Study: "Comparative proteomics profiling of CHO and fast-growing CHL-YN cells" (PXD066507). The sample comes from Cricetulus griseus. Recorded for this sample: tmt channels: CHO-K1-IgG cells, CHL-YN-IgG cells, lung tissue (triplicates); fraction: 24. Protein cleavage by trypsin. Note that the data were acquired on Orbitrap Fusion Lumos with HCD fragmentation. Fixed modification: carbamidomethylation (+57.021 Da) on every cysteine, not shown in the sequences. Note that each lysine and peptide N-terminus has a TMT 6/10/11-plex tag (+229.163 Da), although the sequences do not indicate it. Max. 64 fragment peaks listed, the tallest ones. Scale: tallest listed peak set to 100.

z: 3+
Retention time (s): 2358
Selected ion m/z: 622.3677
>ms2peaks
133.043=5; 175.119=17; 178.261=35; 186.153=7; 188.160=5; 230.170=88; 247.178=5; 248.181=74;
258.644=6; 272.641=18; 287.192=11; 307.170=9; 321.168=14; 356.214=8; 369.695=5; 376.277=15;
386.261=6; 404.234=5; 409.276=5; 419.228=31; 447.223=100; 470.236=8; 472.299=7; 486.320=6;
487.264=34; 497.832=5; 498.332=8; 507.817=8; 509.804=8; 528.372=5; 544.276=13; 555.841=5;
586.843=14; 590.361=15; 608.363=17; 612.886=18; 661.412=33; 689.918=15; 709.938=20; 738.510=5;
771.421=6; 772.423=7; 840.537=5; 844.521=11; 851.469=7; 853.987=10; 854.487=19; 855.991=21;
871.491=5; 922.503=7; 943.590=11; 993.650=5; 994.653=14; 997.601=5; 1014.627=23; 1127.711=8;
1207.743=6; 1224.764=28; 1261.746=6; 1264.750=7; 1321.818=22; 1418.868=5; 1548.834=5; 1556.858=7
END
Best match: GCPPPIAVKPASGR (99%)
PTMs: only the fixed ones | Precursor error: +2.9 ppm | Explained intensity: 58% | Cleavages seen: 10 of 13 | Order not fixed by the main ion series: P10-G13
Peak identities: 133.043 imm C(cam), 175.119 y1, 230.170 intact tag, 287.192 b1, 419.228 a2, 447.223 b2, 470.236 y5-NH3, 472.299 y7²⁺, 487.264 y5, 507.817 y8²⁺, 528.372 internal-AVK, 544.276 b3, 555.841 y9-NH3²⁺, 612.886 y10²⁺, 661.412 y11²⁺, 689.918 b9²⁺, 709.938 y12²⁺, 738.510 internal-PIAVK, 844.521 y6, 851.469 b6, 922.503 b7, 943.590 y7, 997.601 y8-NH3, 1014.627 y8, 1127.711 y9, 1207.743 y10-NH3, 1224.764 y10, 1321.818 y11, 1418.868 y12